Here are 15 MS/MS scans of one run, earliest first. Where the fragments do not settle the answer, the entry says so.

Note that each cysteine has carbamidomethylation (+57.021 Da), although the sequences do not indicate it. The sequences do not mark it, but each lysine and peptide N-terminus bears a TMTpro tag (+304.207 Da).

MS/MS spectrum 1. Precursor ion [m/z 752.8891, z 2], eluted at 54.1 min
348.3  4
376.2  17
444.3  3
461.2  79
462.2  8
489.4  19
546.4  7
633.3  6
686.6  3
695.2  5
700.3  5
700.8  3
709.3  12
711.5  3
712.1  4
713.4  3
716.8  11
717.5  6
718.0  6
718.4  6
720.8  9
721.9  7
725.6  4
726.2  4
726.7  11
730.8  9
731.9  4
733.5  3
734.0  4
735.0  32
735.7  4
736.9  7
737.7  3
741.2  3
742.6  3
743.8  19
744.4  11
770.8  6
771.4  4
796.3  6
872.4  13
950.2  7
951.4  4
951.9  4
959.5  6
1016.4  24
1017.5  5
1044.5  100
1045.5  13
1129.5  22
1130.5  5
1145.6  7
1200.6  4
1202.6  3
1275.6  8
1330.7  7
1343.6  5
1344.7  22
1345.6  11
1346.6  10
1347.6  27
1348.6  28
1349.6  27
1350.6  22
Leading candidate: AIGYYGDTGQR (confident)
Matched intensity: 51% | Measured neutral mass: 1503.764 Da
Matched peaks: 461.2 [y4+], 633.3 [y6+], 796.3 [y7+], 959.5 [y8+], 1016.4 [y9+], 1129.5 [y10+], 376.2 [b1+], 489.4 [b2+], 546.4 [b3+], 709.3 [b4+], 872.4 [b5+], 1044.5 [b7+], 1145.6 [b8+], 1202.6 [b9+], 1330.7 [b10+], 444.3 [y4-NH3+], 348.3 [a1+], 743.8 [precursor-H2O++], 462.2 [y4+ isotope], 1017.5 [y9+ isotope], 1045.5 [b7+ isotope], 1130.5 [y10+ isotope]

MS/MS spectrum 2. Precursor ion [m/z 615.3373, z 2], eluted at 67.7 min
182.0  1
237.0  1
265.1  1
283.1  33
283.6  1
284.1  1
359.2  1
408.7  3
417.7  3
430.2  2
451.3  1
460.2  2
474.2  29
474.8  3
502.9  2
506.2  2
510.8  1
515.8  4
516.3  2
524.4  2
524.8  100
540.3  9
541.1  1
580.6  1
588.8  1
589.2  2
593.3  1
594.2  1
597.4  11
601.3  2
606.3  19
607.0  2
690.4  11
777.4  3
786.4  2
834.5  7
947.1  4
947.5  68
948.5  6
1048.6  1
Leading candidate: NSIASGITY (confident)
Matched intensity: 47% | Measured neutral mass: 1228.660 Da
Matched peaks: 182.0 [y1+], 283.1 [y2+], 540.3 [y5+], 690.4 [b4+], 777.4 [b5+], 834.5 [b6+], 947.5 [b7+], 1048.6 [b8+], 601.3 [b3-H2O+], 606.3 [precursor-H2O++], 541.1 [y5+ isotope], 948.5 [b7+ isotope]

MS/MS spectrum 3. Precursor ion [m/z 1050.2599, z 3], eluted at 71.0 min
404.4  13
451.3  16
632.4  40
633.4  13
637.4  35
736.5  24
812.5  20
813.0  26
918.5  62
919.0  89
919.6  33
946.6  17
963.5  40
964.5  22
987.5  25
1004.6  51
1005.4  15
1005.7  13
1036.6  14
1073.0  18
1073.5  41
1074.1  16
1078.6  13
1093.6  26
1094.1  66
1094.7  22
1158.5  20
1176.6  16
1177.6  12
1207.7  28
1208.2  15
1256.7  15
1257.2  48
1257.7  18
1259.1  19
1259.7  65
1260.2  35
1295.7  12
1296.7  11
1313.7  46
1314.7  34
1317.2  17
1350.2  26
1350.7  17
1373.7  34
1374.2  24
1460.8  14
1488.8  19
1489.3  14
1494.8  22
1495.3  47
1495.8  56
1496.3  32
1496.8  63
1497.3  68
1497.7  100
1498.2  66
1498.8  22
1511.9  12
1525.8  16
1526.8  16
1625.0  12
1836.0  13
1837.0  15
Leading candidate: VLDTGVDATHPDLKDQVVGEK (confident)
Matched intensity: 51% | Measured neutral mass: 3147.758 Da
Matched peaks: 451.3 [y1+], 637.4 [y3+], 736.5 [y4+], 963.5 [y6+], 1078.6 [y7+], 813.0 [y9++], 1836.0 [y11+], 919.0 [y11++], 1073.5 [y14++], 1259.7 [y18++], 1317.2 [y19++], 1373.7 [y20++], 404.4 [b1+], 632.4 [b3+], 1004.6 [b7+], 1176.6 [b9+], 1313.7 [b10+], 1525.8 [b12+], 1036.6 [b14++], 1094.1 [b15++], 1207.7 [b17++], 1257.2 [b18++], 1350.2 [b20++], 946.6 [y6-NH3+], 1295.7 [b10-H2O+], 987.5 [y12++ or b7-NH3+], 633.4 [b3+ isotope], 964.5 [y6+ isotope], 1005.4 [b7+ isotope], 1177.6 [b9+ isotope], 1296.7 [b10-H2O+ isotope], 1314.7 [b10+ isotope], 1526.8 [b12+ isotope], 1837.0 [y11+ isotope]

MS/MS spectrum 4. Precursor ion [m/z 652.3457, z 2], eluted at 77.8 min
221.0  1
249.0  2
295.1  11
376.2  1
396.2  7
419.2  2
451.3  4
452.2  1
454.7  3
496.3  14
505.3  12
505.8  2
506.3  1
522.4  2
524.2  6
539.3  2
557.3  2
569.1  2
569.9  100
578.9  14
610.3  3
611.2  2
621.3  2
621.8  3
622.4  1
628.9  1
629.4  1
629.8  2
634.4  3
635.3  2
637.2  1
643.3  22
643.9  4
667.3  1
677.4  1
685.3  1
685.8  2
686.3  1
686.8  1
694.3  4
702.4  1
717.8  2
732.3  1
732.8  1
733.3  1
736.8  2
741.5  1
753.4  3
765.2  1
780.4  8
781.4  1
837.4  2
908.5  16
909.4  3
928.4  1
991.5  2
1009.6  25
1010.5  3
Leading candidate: AYAGLGATFE (confident)
Matched intensity: 35% | Measured neutral mass: 1302.677 Da
Matched peaks: 295.1 [y2+], 396.2 [y3+], 524.2 [y5+], 694.3 [y7+], 610.3 [b3+], 780.4 [b5+], 837.4 [b6+], 908.5 [b7+], 1009.6 [b8+], 991.5 [b8-H2O+], 643.3 [precursor-H2O++], 781.4 [b5+ isotope], 909.4 [b7+ isotope], 1010.5 [b8+ isotope]

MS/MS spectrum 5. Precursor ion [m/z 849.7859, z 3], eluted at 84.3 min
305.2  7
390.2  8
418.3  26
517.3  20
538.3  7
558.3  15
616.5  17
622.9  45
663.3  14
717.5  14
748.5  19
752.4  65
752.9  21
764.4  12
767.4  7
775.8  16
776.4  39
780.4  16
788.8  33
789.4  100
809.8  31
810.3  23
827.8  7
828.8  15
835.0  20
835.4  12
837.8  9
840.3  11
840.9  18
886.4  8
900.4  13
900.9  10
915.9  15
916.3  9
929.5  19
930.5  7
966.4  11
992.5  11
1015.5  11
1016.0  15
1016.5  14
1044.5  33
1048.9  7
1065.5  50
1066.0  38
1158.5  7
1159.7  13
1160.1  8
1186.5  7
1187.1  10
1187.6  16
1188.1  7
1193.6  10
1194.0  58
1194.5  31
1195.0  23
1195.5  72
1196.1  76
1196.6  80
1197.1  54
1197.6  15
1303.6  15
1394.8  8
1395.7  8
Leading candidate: unidentified
Measured neutral mass: 2546.336 Da

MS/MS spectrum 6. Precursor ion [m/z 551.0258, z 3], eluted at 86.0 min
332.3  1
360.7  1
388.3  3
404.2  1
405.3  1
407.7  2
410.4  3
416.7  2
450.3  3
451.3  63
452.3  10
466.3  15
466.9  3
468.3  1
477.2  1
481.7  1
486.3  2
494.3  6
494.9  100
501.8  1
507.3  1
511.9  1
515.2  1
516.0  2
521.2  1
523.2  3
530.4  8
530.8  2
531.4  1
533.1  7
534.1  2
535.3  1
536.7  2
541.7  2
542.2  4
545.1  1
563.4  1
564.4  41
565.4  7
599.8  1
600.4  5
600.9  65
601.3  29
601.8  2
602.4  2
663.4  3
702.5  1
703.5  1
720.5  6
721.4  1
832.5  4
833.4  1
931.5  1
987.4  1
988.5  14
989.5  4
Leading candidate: LIATEVGVLK (confident)
Matched intensity: 72% | Measured neutral mass: 1650.056 Da
Matched peaks: 451.3 [y1+], 564.4 [y2+], 663.4 [y3+], 720.5 [y4+], 410.4 [y5++], 832.5 [b5+], 416.7 [b5++], 988.5 [b7+], 494.9 [b7++], 600.9 [b9++], 407.7 [b5-H2O++], 452.3 [y1+ isotope], 565.4 [y2+ isotope], 721.4 [y4+ isotope], 833.4 [b5+ isotope], 989.5 [b7+ isotope]

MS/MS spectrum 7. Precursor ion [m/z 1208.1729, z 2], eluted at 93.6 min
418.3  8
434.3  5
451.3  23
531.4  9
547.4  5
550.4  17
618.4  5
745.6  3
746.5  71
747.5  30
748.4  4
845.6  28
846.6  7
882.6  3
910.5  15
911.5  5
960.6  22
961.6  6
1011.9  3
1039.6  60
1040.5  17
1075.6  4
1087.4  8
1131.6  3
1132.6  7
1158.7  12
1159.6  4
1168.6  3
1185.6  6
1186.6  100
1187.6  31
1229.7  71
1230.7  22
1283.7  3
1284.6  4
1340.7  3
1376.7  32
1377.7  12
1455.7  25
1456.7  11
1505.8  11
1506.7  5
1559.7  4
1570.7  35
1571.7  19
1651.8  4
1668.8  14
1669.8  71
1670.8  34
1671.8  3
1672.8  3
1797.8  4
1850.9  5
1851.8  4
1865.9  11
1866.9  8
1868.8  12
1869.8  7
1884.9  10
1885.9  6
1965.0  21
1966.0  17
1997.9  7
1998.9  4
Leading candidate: LLSEYEFPGDDVPVVK (confident)
Matched intensity: 89% | Measured neutral mass: 2414.331 Da
Matched peaks: 451.3 [y1+], 550.4 [y2+], 746.5 [y4+], 845.6 [y5+], 960.6 [y6+], 1075.6 [y7+], 1132.6 [y8+], 1229.7 [y9+], 1376.7 [y10+], 1505.8 [y11+], 1668.8 [y12+], 1797.8 [y13+], 1884.9 [y14+], 1997.9 [y15+], 418.3 [b1+], 531.4 [b2+], 618.4 [b3+], 910.5 [b5+], 1039.6 [b6+], 1186.6 [b7+], 1283.7 [b8+], 1340.7 [b9+], 1455.7 [b10+], 1570.7 [b11+], 1669.8 [b12+], 1865.9 [b14+], 1965.0 [b15+], 434.3 [y1-NH3+], 1168.6 [b7-H2O+], 882.6 [a5+], 1158.7 [a7+], 846.6 [y5+ isotope], 911.5 [b5+ isotope], 961.6 [y6+ isotope], 1040.5 [b6+ isotope], 1187.6 [b7+ isotope], 1230.7 [y9+ isotope], 1377.7 [y10+ isotope], 1456.7 [b10+ isotope], 1506.7 [y11+ isotope], 1571.7 [b11+ isotope], 1670.8 [b12+ isotope], 1866.9 [b14+ isotope], 1885.9 [y14+ isotope], 1966.0 [b15+ isotope], 1998.9 [y15+ isotope]

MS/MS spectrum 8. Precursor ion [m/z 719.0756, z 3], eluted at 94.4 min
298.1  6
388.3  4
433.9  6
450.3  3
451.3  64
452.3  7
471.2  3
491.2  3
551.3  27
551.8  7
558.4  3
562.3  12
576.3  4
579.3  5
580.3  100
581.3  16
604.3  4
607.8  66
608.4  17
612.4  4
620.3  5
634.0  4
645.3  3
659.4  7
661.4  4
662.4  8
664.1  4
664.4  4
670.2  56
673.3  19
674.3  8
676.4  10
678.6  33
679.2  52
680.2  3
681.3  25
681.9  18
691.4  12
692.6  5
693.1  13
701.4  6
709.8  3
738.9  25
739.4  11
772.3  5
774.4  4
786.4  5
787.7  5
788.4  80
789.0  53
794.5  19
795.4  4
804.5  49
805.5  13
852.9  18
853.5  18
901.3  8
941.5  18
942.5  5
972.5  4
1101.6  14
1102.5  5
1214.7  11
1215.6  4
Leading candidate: GTVELPAEIFDVEK (confident)
Matched intensity: 63% | Measured neutral mass: 2154.205 Da
Matched peaks: 451.3 [y1+], 580.3 [y2+], 794.5 [y4+], 941.5 [y5+], 471.2 [y5++], 676.4 [y9++], 562.3 [b3+], 691.4 [b4+], 804.5 [b5+], 972.5 [b7+], 1101.6 [b8+], 551.3 [b8++], 1214.7 [b9+], 607.8 [b9++], 681.3 [b10++], 738.9 [b11++], 788.4 [b12++], 853.5 [b13++], 661.4 [y3-H2O+], 662.4 [y3-NH3+], 673.3 [b4-H2O+], 786.4 [b5-H2O+], 452.3 [y1+ isotope], 581.3 [y2+ isotope], 674.3 [b4-H2O+ isotope], 795.4 [y4+ isotope], 805.5 [b5+ isotope], 942.5 [y5+ isotope], 1102.5 [b8+ isotope], 1215.6 [b9+ isotope]

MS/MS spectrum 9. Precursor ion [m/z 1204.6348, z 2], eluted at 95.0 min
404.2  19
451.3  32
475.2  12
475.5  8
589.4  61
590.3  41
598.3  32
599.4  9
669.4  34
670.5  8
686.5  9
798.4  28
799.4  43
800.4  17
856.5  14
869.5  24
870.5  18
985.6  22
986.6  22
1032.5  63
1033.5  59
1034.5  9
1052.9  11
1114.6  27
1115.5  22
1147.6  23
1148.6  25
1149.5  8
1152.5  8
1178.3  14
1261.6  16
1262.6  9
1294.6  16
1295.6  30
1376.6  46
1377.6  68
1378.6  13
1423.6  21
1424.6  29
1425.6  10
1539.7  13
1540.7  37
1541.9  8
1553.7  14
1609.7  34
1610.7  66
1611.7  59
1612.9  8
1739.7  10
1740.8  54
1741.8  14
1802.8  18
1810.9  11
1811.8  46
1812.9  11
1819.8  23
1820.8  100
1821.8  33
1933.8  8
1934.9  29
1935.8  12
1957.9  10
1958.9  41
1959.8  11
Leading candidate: VANPLGEEFDYAEAFK (confident)
Matched intensity: 52% | Measured neutral mass: 2407.255 Da
Matched peaks: 451.3 [y1+], 598.3 [y2+], 669.4 [y3+], 798.4 [y4+], 869.5 [y5+], 1032.5 [y6+], 1147.6 [y7+], 1294.6 [y8+], 1423.6 [y9+], 1609.7 [y11+], 1819.8 [y13+], 1933.8 [y14+], 404.2 [b1+], 475.2 [b2+], 589.4 [b3+], 686.5 [b4+], 799.4 [b5+], 856.5 [b6+], 985.6 [b7+], 1114.6 [b8+], 1261.6 [b9+], 1376.6 [b10+], 1539.7 [b11+], 1610.7 [b12+], 1739.7 [b13+], 1810.9 [b14+], 1957.9 [b15+], 1802.8 [y13-NH3+], 599.4 [y2+ isotope], 670.5 [y3+ isotope], 800.4 [b5+ isotope], 1115.5 [b8+ isotope], 1262.6 [b9+ isotope], 1611.7 [b12+ isotope]

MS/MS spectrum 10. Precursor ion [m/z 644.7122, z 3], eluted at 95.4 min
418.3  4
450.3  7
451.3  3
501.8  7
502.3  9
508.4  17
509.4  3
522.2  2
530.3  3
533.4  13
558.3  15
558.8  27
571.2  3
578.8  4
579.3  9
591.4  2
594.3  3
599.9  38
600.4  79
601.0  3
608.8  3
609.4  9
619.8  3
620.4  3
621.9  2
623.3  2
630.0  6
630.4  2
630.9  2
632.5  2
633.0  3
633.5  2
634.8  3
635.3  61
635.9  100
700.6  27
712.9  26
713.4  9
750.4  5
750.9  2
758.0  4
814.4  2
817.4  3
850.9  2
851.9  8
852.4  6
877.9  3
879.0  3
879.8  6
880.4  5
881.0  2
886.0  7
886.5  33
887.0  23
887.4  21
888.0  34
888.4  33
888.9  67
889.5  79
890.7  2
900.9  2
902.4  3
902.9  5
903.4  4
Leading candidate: LDVSGLLLTADGK and a sodium ion in place of a proton (+21.982 Da), position not fixed by the fragments (unlikely)
Measured neutral mass: 1931.115 Da
Matched peaks: 508.4 [y2+], 817.4 [y5+], 579.3 [y8++], 700.6 [y11++], 418.3 [b1+], 533.4 [b2+], 632.5 [b3+], 889.5 [b6+], 502.3 [b7++], 558.8 [b8++], 712.9 [b11++], 599.9 [b9-H2O++], 635.3 [b10-H2O++], 509.4 [y2+ isotope], 890.7 [b6+ isotope]

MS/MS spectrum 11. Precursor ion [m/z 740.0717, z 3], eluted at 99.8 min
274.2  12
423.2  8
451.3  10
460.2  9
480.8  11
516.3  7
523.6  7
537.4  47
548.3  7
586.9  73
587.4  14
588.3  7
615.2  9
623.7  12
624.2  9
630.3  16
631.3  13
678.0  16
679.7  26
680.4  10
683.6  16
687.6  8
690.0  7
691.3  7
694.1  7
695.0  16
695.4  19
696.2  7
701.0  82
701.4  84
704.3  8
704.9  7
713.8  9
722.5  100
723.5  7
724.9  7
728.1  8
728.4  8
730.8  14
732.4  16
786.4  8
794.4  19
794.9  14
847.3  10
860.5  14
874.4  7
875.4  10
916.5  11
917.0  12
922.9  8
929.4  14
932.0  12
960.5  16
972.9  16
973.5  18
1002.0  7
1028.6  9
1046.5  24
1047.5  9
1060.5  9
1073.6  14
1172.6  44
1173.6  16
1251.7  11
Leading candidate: LAENIDLVWQTDELRV (probable)
Matched intensity: 38% | Measured neutral mass: 2217.193 Da
Matched peaks: 274.2 [y2+], 516.3 [y4+], 631.3 [y5+], 860.5 [y7+], 1046.5 [y8+], 523.6 [y8++], 630.3 [y10++], 687.6 [y11++], 960.5 [b6+], 1073.6 [b7+], 537.4 [b7++], 1172.6 [b8+], 586.9 [b8++], 679.7 [b9++], 794.4 [b11++], 917.0 [b13++], 973.5 [b14++], 732.4 [y6+ or b4+], 1047.5 [y8+ isotope], 1173.6 [b8+ isotope]

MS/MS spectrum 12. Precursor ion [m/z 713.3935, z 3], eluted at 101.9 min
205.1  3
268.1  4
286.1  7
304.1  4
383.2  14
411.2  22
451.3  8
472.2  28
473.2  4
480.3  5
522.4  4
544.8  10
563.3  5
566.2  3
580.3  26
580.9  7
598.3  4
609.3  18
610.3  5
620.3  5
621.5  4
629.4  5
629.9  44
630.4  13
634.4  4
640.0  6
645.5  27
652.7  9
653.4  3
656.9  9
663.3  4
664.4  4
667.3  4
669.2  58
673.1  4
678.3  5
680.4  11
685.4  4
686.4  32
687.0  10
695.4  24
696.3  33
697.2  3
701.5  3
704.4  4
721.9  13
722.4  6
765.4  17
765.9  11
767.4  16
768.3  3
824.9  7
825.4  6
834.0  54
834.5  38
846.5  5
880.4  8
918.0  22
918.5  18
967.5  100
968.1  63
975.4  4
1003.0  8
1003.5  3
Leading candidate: IELGEIEAVLASHPAVAD (confident)
Matched intensity: 51% | Measured neutral mass: 2137.159 Da
Matched peaks: 205.1 [y2+], 304.1 [y3+], 472.2 [y5+], 609.3 [y6+], 696.3 [y7+], 767.4 [y8+], 880.4 [y9+], 846.5 [b5+], 544.8 [b7++], 580.3 [b8++], 629.9 [b9++], 686.4 [b10++], 721.9 [b11++], 765.4 [b12++], 834.0 [b13++], 918.0 [b15++], 967.5 [b16++], 1003.0 [b17++], 286.1 [y3-H2O+], 678.3 [y7-H2O+], 473.2 [y5+ isotope], 610.3 [y6+ isotope], 697.2 [y7+ isotope], 768.3 [y8+ isotope]

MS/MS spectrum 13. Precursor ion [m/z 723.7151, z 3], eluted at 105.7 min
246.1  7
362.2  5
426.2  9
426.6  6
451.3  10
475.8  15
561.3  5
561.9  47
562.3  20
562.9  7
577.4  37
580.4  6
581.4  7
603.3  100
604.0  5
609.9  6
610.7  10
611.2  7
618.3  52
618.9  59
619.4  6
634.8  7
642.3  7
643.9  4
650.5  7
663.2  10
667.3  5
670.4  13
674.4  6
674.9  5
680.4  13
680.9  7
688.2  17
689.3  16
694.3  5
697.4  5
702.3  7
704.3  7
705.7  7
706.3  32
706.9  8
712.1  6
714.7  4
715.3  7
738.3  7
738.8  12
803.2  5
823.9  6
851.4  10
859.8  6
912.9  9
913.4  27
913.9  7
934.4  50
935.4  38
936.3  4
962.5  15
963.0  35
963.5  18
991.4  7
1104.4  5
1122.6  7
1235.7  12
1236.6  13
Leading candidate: FASLQVDGLPCFNAVGGL (probable)
Matched intensity: 27% | Measured neutral mass: 2168.123 Da
Matched peaks: 246.1 [y3+], 934.4 [y9+], 851.4 [b5+], 426.2 [b5++], 475.8 [b6++], 1122.6 [b8+], 561.9 [b8++], 1235.7 [b9+], 618.3 [b9++], 913.4 [b14++], 962.5 [b15++]

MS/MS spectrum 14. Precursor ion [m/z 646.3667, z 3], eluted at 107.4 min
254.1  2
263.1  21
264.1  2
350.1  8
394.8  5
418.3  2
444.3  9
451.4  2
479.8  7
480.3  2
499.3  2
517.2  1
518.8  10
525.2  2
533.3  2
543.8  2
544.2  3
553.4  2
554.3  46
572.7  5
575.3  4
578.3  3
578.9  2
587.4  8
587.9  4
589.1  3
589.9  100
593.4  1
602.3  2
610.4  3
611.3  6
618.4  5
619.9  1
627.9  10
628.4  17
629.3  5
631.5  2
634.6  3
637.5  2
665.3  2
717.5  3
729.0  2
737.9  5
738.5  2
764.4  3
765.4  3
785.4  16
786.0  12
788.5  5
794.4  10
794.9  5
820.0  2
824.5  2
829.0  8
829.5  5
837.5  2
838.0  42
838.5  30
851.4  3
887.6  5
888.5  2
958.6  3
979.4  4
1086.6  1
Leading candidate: VLTVAVAQSVDSLSPF (probable)
Matched intensity: 36% | Measured neutral mass: 1936.078 Da
Matched peaks: 263.1 [y2+], 350.1 [y3+], 665.3 [y6+], 764.4 [y7+], 851.4 [y8+], 979.4 [y9+], 618.4 [b3+], 717.5 [b4+], 788.5 [b5+], 887.6 [b6+], 444.3 [b6++], 958.6 [b7+], 1086.6 [b8+], 543.8 [b8++], 587.4 [b9++], 737.9 [b12++], 794.4 [b13++], 838.0 [b14++], 627.9 [b10-H2O++], 729.0 [b12-H2O++], 785.4 [b13-H2O++], 829.0 [b14-H2O++], 888.5 [b6+ isotope]

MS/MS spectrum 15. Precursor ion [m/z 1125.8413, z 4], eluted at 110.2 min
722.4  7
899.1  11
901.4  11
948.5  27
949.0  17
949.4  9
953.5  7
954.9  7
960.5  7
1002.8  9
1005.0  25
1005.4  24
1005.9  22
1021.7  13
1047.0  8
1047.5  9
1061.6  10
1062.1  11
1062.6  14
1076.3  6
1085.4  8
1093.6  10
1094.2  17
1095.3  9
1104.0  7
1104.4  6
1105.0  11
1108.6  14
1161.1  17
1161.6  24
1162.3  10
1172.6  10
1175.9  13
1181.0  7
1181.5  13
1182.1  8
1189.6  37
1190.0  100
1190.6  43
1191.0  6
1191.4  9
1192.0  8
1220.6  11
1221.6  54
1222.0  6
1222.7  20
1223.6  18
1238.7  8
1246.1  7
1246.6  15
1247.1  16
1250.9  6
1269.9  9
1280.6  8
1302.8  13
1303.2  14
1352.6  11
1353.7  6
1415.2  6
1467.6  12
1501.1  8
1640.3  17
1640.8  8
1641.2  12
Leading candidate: EGVGNLFSLPEGYEVILGNGGSTAFWDVATHGLIENK picked at isotope +1 (possible); or EGVGNLFSLPEGYEVILGN(+0.98)GGSTAFWDVATHGLIENK (unlikely); or EGVGNLFSLPEGYEVILGNGGSTAFWDVATHGLIEN(+0.98)K (unlikely)
Deamidation and a 13C precursor both add about 1 Da.
Measured neutral mass: 4499.336 Da (M+1 peak)
Matched peaks under the best match: 1047.0 [y16++], 1104.0 [y18++], 1161.1 [y19++], 1190.0 [y20++], 1246.6 [y21++], 1302.8 [y22++], 1352.6 [y23++], 1640.3 [y28++], 1093.6 [y28+++], 1021.7 [b7+], 1108.6 [b8+], 1221.6 [b9+], 1175.9 [b20++], 960.5 [y6-NH3+], 1238.7 [b22-H2O++], 1061.6 [y27+++ or b17++]

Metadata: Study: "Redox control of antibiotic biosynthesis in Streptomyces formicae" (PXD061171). The analysed material came from Streptomyces formicae. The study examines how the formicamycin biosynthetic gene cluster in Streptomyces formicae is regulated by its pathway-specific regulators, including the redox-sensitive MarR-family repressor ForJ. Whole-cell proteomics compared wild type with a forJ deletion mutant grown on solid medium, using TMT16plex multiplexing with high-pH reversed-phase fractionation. Protein digestion was performed with trypsin. Data were collected with CID fragmentation on Orbitrap Eclipse. Expect fragment mass errors of up to 0.5 m/z.